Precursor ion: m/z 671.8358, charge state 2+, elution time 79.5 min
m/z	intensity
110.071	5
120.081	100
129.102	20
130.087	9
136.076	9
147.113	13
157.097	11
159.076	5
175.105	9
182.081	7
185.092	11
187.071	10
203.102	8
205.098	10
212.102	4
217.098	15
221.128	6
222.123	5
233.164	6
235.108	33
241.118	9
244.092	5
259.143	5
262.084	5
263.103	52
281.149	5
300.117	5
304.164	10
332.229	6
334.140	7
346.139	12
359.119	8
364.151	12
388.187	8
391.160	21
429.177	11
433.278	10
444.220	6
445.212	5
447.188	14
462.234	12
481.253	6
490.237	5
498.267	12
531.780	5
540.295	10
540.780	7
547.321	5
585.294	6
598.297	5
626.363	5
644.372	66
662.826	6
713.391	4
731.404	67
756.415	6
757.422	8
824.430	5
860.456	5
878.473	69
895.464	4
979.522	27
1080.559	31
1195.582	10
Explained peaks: 120.081 [imm. F] | 129.102 [y1-H2O] | 130.087 [y1-NH3] | 147.113 [y1] | 157.097 [internal SP-CO] | 159.076 [internal TG] | 185.092 [internal SP] | 203.102 [internal TT] | 212.102 [internal PN] | 235.108 [a2] | 263.103 [b2] | 332.229 [y3] | 346.139 [b3-H2O] | 364.151 [b3] | 433.278 [y4] | 447.188 [b4-H2O] | 481.253 [y9-H2O 2+] | 498.267 [internal PNTGK] | 531.780 [y10-H2O 2+] | 547.321 [y5] | 598.297 [y11 2+] | 626.363 [y6-H2O] | 644.372 [y6] | 662.826 [prec-H2O 2+] | 713.391 [y7-H2O] | 731.404 [y7] | 860.456 [y8-H2O] | 878.473 [y8] | 979.522 [y9] | 1080.559 [y10]
Rank 1: FDTTFSPNTGKK
Certainty: almost certain
Modifications: none
Chemical formula: C60H91N15O20
Monoisotopic mass: 1341.6565 Da
Error: +0.4 ppm
Backbone bonds with an ion: 10 of 11
Termini: one end was not made by the enzyme
Order not shown by the fragments: G10-K11

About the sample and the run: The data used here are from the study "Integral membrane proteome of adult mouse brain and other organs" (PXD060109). The sample was sourced from Mus musculus. Recorded for this sample: genotype: wild type; material: heart; extract: integral membrane fraction (carbonate-extracted); time: adult. The digest was prepared with trypsin.